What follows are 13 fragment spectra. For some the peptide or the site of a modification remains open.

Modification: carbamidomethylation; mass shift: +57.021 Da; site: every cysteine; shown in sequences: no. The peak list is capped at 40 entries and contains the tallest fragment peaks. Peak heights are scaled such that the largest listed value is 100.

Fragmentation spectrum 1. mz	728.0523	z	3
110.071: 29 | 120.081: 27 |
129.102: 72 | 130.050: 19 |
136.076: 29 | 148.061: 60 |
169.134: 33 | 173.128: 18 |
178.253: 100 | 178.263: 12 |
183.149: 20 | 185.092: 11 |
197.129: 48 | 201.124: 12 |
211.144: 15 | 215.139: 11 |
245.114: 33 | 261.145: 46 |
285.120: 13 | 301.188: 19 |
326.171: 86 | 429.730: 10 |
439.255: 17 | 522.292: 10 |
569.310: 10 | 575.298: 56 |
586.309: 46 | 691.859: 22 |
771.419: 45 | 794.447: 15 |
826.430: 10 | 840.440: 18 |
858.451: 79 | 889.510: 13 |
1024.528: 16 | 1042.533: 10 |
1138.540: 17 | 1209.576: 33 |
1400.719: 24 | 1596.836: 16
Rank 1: M[Oxidation]RSALPVSPSISSAPVPVEIE (prob. 90%)
Fragment ions: 130.05: y1-H2O; 148.06: y1; 169.13: int PV-CO; 173.13: int SI-CO; 183.15: int LP-CO; 185.09: int SP; 197.13: int PV; 201.12: int SI; 211.14: int LP; 261.15: y2; 326.17: int PVE; 429.73: b8^2; 439.26: int PVEI; 522.29: int PVPVE; 569.31: b11-H2O^2; 575.30: b5; 586.31: y5; 691.86: b14-H2O^2; 771.42: b7; 794.45: b8-CH4SO; 840.44: b8-H2O; 858.45: b8; 1024.53: b10-H2O; 1042.53: b10; 1400.72: b14; 1596.84: b16

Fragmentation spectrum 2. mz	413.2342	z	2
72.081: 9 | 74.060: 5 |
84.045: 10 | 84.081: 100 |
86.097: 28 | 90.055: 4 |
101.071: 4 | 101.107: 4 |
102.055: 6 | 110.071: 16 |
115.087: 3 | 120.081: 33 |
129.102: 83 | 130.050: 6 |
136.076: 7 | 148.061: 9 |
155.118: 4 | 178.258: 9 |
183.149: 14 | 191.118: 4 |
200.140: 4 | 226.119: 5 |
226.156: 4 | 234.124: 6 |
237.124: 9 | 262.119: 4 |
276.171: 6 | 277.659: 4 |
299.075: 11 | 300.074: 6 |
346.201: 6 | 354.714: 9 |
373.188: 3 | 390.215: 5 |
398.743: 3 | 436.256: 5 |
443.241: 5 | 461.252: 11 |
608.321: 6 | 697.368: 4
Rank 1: KNFKAFA (prob. 70%)
Fragment ions: 84.08: immonium K-NH3; 90.06: y1; 101.11: a1; 120.08: immonium F; 226.12: b2-NH3; 237.12: y2; 373.19: b3-NH3; 390.22: b3; 436.26: y4; 697.37: y6

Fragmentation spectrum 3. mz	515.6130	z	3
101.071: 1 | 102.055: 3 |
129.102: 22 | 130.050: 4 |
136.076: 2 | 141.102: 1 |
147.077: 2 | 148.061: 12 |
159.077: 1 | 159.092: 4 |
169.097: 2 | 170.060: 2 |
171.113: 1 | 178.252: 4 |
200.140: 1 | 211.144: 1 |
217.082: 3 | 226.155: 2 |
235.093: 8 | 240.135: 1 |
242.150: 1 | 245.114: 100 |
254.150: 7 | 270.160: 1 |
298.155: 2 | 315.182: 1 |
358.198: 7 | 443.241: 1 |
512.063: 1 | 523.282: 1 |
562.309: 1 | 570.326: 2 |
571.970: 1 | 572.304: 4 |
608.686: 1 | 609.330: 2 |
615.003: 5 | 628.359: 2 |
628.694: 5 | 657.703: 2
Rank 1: WKQQLQQKAVASE selected as M+1 (prob. 90%)
Fragment ions: 101.07: immonium Q; 102.06: immonium E; 130.05: y1-H2O; 148.06: y1; 159.09: immonium W; 217.08: y2-H2O; 235.09: y2; 298.16: b2-NH3; 315.18: b2; 443.24: b3; 570.33: b9^2

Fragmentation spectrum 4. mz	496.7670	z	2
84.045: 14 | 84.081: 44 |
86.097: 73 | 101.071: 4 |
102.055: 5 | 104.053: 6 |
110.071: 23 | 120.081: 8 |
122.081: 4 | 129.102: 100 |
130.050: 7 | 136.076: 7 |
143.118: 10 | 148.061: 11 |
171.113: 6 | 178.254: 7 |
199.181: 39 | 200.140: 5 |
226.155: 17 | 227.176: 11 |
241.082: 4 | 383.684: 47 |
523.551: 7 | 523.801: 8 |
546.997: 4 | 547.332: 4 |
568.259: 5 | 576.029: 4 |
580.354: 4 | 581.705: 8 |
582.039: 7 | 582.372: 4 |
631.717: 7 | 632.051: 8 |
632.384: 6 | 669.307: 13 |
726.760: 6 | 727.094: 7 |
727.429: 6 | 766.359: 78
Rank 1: ILPTTPISE with a sodium ion in place of a proton (+21.982 Da) (unlocalised) (prob. 40%)
Fragment ions: 86.10: immonium L/I; 199.18: a2; 227.18: b2; 568.26: y5; 669.31: y6; 766.36: y7

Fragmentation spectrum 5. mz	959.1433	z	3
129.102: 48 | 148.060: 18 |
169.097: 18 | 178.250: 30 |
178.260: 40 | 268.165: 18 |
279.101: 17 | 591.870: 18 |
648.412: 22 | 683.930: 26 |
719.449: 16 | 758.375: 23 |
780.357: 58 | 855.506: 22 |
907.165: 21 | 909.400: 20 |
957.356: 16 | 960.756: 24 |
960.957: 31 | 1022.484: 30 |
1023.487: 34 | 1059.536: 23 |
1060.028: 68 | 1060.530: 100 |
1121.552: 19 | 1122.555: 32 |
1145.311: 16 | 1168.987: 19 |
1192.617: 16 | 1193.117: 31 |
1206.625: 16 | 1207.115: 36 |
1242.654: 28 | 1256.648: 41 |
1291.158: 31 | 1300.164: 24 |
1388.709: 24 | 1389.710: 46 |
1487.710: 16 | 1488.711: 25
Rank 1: LPTRAFGPSETNESPAVVLEPPVVSME with a sodium ion in place of a proton (+21.982 Da) (unlocalised) (prob. 40%)
Fragment ions: 148.06: y1; 279.10: y2; 758.38: y7; 909.40: y8; 1022.48: y9; 1023.49: y9 iso1; 1059.54: b20^2; 1121.55: y10; 1388.71: y13; 1487.71: b14; 1488.71: b14 iso1

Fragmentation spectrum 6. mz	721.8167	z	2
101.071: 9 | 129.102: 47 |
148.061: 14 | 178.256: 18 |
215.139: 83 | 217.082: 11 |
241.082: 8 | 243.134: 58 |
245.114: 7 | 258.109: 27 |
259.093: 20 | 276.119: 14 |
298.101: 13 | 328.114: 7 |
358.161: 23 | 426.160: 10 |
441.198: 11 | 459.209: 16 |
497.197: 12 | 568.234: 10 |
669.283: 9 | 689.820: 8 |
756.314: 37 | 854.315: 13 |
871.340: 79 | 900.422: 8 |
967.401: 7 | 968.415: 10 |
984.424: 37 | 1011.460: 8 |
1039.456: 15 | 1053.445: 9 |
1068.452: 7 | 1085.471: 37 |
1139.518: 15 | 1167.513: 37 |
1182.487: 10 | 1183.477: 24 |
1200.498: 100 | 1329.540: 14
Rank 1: no peptide assigned

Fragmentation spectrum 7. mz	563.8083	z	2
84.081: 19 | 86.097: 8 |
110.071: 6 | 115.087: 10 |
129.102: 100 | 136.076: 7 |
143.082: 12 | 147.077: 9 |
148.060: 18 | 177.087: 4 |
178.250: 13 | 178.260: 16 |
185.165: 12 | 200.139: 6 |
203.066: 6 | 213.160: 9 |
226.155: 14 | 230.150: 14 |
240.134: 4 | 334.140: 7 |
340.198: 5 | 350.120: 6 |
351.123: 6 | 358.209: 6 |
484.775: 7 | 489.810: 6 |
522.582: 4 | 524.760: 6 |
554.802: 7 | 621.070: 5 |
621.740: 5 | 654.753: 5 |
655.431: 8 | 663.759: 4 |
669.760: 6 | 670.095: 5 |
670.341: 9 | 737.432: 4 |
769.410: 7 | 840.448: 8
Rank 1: GTKAVTKYTSA (prob. 90%)
Fragment ions: 84.08: immonium K-NH3; 136.08: immonium Y; 177.09: y2; 340.20: b4-H2O; 358.21: b4; 484.78: y9^2; 554.80: precursor-H2O^2; 670.34: y6; 769.41: y7; 840.45: y8

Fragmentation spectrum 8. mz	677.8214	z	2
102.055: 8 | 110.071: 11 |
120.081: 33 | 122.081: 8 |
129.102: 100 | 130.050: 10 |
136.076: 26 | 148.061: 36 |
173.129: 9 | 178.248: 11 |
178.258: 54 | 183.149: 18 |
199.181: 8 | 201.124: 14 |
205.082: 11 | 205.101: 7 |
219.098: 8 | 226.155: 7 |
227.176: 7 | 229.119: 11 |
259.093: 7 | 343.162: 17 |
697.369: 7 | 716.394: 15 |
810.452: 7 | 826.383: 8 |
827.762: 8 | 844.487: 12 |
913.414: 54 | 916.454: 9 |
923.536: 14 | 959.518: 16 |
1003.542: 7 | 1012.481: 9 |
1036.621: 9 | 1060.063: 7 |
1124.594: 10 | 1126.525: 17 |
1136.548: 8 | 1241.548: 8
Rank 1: LDNVSTLLEEAE with a sodium ion in place of a proton (+21.982 Da); the site is not settled (prob. 90%)
Fragment ions: 102.06: immonium E; 130.05: y1-H2O; 148.06: y1; 201.12: a2; 219.10: y2; 229.12: b2; 343.16: b3; 826.38: y7; 913.41: y8; 1012.48: y9; 1126.53: y10; 1136.55: b10; 1241.55: y11

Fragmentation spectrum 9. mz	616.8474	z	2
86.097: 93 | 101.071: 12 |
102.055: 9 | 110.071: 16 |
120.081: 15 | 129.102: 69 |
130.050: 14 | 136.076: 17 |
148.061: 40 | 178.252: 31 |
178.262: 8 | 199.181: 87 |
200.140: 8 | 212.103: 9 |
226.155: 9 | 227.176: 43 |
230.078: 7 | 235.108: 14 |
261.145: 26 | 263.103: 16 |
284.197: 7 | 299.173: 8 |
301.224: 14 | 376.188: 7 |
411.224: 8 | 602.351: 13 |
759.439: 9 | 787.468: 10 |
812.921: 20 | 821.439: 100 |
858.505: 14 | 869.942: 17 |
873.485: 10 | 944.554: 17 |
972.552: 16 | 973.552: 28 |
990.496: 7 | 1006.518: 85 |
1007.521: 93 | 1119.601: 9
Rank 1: unidentified

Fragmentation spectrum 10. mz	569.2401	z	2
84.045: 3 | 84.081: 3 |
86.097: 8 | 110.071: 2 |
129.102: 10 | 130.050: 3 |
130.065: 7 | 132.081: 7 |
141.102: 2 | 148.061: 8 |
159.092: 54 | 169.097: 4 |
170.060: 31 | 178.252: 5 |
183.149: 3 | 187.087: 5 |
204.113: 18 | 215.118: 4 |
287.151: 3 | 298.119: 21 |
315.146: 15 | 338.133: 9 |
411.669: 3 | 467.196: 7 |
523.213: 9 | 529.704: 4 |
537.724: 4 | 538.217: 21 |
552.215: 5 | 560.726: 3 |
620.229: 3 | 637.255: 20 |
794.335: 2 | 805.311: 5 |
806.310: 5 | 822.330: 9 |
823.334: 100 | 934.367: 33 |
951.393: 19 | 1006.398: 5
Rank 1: WQWNGQPAE with a sodium ion in place of a proton (+21.982 Da) (unlocalised) (prob. 90%)
Fragment ions: 84.05: immonium Q-NH3; 141.10: int PA-CO; 159.09: immonium W; 169.10: int PA; 287.15: a2; 298.12: b2-NH3; 315.15: b2; 338.13: y3; 523.21: y5; 560.73: precursor-NH3^2; 620.23: y6-NH3; 637.26: y6; 806.31: y7-NH3; 823.33: y7; 934.37: y8-NH3; 951.39: y8

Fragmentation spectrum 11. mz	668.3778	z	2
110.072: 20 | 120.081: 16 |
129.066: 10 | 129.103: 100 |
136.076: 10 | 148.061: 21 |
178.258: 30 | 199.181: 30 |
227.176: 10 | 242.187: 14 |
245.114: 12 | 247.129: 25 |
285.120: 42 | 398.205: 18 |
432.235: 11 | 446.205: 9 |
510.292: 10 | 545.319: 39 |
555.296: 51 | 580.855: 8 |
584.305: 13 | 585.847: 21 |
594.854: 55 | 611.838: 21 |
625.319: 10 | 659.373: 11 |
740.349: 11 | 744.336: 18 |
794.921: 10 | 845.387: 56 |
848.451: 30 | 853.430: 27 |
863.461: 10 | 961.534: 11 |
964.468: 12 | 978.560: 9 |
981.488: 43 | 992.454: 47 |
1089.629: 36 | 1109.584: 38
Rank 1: LLKQLDDLKVE and a sodium ion in place of a proton (+21.982 Da), position not fixed by the fragments (prob. 90%)
Fragment ions: 148.06: y1; 199.18: a2; 227.18: b2; 242.19: int LK; 247.13: y2; 545.32: b9^2; 555.30: y9^2; 585.85: b10-H2O^2; 594.85: b10^2; 611.84: y10^2; 659.37: precursor-H2O^2; 740.35: y6; 848.45: b7; 853.43: y7; 961.53: b8; 964.47: y8-NH3; 981.49: y8; 1089.63: b9; 1109.58: y9

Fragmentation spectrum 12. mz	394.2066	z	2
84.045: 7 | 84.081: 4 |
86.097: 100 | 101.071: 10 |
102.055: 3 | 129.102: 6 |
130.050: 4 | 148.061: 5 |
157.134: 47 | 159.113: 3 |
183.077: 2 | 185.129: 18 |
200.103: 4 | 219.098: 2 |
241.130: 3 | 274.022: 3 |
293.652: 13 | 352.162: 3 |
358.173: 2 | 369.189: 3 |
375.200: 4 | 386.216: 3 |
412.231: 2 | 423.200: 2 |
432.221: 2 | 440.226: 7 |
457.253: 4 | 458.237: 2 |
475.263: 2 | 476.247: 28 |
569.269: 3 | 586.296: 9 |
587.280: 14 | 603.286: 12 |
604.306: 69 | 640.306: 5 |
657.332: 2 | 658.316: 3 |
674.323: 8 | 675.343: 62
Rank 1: LAGNAARD (prob. 30%)
Fragment ions: 86.10: immonium L/I; 157.13: a2; 185.13: b2; 432.22: y4; 603.29: y6; 674.32: y7

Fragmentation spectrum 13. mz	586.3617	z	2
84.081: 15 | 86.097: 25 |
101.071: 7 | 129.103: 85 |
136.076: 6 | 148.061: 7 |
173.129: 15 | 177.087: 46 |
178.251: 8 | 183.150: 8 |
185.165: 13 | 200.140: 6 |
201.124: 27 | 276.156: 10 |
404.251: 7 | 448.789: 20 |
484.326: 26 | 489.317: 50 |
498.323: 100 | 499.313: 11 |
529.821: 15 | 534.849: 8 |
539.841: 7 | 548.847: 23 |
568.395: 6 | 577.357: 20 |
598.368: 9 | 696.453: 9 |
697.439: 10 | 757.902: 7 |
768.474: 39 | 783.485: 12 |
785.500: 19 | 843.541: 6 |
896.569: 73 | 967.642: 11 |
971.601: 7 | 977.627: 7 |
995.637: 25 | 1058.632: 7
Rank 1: LSQLRVAKVTG (prob. 99%)
Fragment ions: 84.08: immonium K-NH3; 86.10: immonium L/I; 101.07: immonium Q; 173.13: a2; 177.09: y2; 200.14: int AK; 201.12: b2; 276.16: y3; 404.25: y4; 448.79: b8^2; 489.32: b9-H2O^2; 498.32: b9^2; 529.82: y10^2; 539.84: b10-H2O^2; 548.85: b10^2; 577.36: precursor-H2O^2; 598.37: b5; 697.44: b6; 768.47: b7; 843.54: y8; 896.57: b8; 967.64: a9; 971.60: y9; 977.63: b9-H2O; 995.64: b9; 1058.63: y10

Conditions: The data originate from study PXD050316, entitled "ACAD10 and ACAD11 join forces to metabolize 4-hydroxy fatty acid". Sample source (organism): Homo sapiens. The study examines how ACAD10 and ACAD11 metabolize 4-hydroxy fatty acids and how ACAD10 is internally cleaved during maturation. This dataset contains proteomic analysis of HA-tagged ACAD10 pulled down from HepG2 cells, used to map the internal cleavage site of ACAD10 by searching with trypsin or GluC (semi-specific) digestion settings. Recorded for this sample: material: cell lysate affinity pull-down; extract: anti-HA pull-down. Cleaved with Glu-C. Spectra were recorded on Orbitrap Fusion Lumos using HCD fragmentation.